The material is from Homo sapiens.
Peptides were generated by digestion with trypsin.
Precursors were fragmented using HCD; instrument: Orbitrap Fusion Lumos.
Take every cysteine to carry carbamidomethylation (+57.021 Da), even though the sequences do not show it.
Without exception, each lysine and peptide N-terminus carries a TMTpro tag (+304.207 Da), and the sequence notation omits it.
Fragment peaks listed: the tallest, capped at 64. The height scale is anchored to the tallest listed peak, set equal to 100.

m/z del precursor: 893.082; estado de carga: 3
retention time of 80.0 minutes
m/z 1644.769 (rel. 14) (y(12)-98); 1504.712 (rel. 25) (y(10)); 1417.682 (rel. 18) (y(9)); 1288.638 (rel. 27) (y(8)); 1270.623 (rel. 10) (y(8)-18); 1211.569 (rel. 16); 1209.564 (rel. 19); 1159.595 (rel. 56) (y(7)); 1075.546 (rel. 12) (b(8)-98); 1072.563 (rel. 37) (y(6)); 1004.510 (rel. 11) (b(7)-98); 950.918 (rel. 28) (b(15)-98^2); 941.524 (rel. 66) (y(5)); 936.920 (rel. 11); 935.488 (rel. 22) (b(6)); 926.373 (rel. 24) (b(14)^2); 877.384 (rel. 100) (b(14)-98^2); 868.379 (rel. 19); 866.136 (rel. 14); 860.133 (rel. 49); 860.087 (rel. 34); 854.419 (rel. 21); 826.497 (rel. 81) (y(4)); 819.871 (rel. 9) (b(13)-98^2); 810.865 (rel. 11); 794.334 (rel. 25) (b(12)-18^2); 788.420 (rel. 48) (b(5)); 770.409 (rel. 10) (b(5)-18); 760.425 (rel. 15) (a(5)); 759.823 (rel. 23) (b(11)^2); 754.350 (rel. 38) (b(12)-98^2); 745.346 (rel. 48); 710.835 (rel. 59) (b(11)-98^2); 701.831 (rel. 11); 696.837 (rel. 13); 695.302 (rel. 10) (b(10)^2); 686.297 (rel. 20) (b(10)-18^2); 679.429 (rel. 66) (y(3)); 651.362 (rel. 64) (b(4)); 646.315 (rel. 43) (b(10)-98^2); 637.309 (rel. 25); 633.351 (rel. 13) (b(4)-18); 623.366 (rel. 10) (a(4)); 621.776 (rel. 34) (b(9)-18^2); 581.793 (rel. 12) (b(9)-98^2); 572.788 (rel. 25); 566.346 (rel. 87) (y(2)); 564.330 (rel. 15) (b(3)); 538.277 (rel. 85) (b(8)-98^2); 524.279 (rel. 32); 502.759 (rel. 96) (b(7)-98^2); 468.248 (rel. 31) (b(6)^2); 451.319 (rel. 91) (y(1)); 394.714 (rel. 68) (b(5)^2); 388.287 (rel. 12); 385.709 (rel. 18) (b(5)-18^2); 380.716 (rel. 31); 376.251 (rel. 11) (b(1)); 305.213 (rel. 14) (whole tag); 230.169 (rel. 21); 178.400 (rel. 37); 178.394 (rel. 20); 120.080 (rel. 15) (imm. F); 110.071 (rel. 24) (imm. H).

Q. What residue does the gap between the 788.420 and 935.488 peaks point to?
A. Peak-to-peak difference 147.068; matches phenylalanine (F), residue mass 147.068.

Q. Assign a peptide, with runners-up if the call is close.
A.
* ATSSHFS(ph)ASEESMDFLDK (very strong)

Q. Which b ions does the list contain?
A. b1, b3, b4, b5, b6, b10, b11 and b14.

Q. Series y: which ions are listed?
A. y1, y2, y3, y4, y5, y6, y7, y8, y9 and y10.